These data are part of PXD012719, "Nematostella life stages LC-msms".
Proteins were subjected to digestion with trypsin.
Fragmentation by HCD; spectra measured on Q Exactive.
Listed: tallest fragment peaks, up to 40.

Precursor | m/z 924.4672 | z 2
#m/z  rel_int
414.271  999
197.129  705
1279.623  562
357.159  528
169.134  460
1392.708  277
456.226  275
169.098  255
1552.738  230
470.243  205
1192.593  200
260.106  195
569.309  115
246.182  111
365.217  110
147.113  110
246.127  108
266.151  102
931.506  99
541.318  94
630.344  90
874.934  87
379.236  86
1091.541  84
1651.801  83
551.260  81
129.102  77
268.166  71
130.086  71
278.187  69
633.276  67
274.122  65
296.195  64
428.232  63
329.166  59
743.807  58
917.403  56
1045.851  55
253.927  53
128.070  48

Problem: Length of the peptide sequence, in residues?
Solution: A total of 17 residues.

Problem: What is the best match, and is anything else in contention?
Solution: VPVC[Carbamidomethyl]ISTC[Carbamidomethyl]TSLSEPAVK
Confidence in the match: 0.99

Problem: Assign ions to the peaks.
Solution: 129.102 is y1-H2O; 130.086 is y1-NH3; 147.113 is y1; 169.098 is internal PA; 169.134 is a2; 197.129 is b2; 246.127 is internal C[Carbamidomethyl]I-CO; 246.182 is y2; 260.106 is internal VC[Carbamidomethyl]; 268.166 is internal PAV; 274.122 is internal C[Carbamidomethyl]I; 278.187 is b3-H2O; 296.195 is b3; 357.159 is internal PVC[Carbamidomethyl]; 414.271 is y4; 428.232 is a4; 456.226 is b4; 470.243 is internal PVC[Carbamidomethyl]I; 541.318 is a5; 569.309 is b5; 630.344 is y6; 874.934 is y16^2; 931.506 is y9; 1091.541 is y10; 1192.593 is y11; 1279.623 is y12; 1392.708 is y13; 1552.738 is y14; 1651.801 is y15

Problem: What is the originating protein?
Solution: Aminopeptidase (NEMVEDRAFT_v1g240852, A7RUV9), residues 493 to 509.

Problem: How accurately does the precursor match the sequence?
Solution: The calculated m/z is 924.4657, so the error is +1.6 ppm.